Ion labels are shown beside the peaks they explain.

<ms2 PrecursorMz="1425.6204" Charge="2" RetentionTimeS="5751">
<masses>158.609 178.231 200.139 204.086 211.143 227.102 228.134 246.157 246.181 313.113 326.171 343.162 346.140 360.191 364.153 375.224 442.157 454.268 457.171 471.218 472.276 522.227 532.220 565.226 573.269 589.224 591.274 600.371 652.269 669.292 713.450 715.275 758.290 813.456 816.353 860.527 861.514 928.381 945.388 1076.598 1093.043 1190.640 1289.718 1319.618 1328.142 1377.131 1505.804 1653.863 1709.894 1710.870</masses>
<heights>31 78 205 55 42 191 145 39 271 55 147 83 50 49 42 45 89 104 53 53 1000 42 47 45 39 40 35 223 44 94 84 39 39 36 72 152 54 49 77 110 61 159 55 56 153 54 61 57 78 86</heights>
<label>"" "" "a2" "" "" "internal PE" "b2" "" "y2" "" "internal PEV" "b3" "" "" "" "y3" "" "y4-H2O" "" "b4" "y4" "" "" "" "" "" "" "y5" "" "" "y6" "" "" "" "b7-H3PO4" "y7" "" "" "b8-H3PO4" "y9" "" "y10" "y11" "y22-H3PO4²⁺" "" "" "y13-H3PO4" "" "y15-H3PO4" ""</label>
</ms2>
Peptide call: NIDQS[+79.9663]EFEGFS[+79.9663]FVNSEFLKPEVK
Confidence in the match: confident
Calculated monoisotopic mass: 2849.2238 Da
Error: +0.8 ppm
Backbone bonds with an ion: 12 of 22
Source protein: Isoform Beta-II of Protein kinase C beta type (Prkcb, P68404-2)
Residues: 650-672
Residues the ladder does not order: N1-I2, S5-F12, S15-E16, V22-K23

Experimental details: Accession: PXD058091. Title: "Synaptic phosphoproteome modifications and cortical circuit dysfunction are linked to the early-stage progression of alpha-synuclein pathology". Material from Mus musculus was analysed. The sample: strain: C57; material: sensorimotor cortex homogenate; treatment: alpha-synuclein preformed fibrils; time: 3 months post-injection; extract: phosphopeptide enrichment (PolyMAC). Digest: trypsin. Spectra were recorded on Orbitrap Fusion Lumos using HCD fragmentation.